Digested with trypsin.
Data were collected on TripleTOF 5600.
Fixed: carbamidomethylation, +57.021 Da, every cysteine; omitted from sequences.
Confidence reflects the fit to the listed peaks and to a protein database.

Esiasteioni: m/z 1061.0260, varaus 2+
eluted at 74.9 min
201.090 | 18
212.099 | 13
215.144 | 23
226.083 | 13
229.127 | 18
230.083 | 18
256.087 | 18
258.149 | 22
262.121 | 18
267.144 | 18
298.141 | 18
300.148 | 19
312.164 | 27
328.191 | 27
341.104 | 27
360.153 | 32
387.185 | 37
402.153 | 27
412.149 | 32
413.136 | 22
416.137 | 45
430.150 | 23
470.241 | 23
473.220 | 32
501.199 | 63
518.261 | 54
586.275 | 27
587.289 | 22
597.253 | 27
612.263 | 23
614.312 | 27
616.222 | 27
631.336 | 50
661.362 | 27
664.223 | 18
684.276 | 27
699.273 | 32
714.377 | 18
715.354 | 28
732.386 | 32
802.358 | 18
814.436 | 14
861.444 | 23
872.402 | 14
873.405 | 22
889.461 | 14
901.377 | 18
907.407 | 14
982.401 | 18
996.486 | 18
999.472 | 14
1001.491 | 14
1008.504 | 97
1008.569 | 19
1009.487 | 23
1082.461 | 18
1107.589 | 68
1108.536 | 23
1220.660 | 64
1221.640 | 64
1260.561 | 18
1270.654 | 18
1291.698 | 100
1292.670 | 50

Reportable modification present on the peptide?
No modifications to list.

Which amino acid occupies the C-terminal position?
Residue: lysine (K).

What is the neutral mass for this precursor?
M = (m/z − 1.00728) × 2 = 2120.037 Da.

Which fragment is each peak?
518.261 [y4] | 631.336 [y5 +L] | 732.386 [y6 +T] | 861.444 [y7 +E] | 1008.504 [y8 +F] | 1107.589 [y9 +V] | 1220.660 [y10 +L] | 1291.698 [y11 +A] | 201.090 [b2 +AE] | 430.150 [b4 +DN] | 501.199 [b5 +A] | 616.222 [b6 +D] | 901.377 [b9 +TLA] | 258.149 [y2-H2O] | 387.185 [y3-NH3] | 614.312 [y5-NH3] | 714.377 [y6-H2O] | 715.354 [y6-NH3] | 412.149 [b4-H2O] | 413.136 [b4-NH3] | 699.273 [b7-H2O] | 996.486 [b10-H2O] | 873.405 [a9]

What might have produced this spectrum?
  AEDNADTLALVFETLNQEK, 99%

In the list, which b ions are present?
b2, b4, b5, b6 and b9.

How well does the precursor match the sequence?
Computed m/z 1061.0209, giving +4.8 ppm error.

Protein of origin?
DNA sliding clamp PCNA (zgc:152830, A0A8C7Q5C0), residues 506 to 524 (not unique: other genes encoding it, 2).

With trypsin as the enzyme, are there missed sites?
There are none.